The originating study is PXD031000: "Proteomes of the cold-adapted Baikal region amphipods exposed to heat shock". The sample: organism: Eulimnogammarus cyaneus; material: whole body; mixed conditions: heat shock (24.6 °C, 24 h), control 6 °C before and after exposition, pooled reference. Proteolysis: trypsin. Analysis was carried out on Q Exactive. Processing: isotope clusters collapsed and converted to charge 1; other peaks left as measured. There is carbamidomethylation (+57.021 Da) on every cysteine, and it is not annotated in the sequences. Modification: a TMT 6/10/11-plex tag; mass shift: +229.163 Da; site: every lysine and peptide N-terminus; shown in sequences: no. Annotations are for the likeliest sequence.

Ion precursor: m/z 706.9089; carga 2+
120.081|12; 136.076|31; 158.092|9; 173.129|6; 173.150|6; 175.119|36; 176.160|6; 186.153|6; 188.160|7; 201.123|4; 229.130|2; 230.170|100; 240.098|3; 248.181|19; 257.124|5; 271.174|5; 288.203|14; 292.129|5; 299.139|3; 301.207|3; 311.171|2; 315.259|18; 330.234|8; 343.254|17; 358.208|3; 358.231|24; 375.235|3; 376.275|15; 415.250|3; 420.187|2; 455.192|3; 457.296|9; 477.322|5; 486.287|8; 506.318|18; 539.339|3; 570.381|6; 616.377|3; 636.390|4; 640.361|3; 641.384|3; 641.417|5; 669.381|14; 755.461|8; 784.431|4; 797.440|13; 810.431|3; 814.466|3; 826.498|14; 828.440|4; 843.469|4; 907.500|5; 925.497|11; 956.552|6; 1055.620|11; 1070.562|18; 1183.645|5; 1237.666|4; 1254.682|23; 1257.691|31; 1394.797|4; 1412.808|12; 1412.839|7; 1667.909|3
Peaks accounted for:
| m/z | ion |
|---|---|
| 175.119 | y1+ |
| 288.203 | y2+ |
| 375.235 | y3+ |
| 616.377 | y5+ |
| 907.500 | y7+ |
| 1070.562 | y8+ |
| 343.254 | b1+ |
| 506.318 | b2+ |
| 669.381 | b3+ |
| 797.440 | b4+ |
| 925.497 | b5+ |
| 158.092 | y1-NH3+ |
| 271.174 | y2-NH3+ |
| 358.208 | y3-NH3+ |
| 315.259 | a1+ |
| 641.384 | a3+ |
| 1412.808 | precursor+ |
| 420.187 | internal YQQ |
| 455.192 | internal YYQ |
| 136.076 | imm(Y) |
| 230.170 | tag ion |
Proposed peptide: IYYQQLSIR, very strong, 99%
Modified residues: only the fixed ones
Calculated monoisotopic mass: 1411.8026 Da
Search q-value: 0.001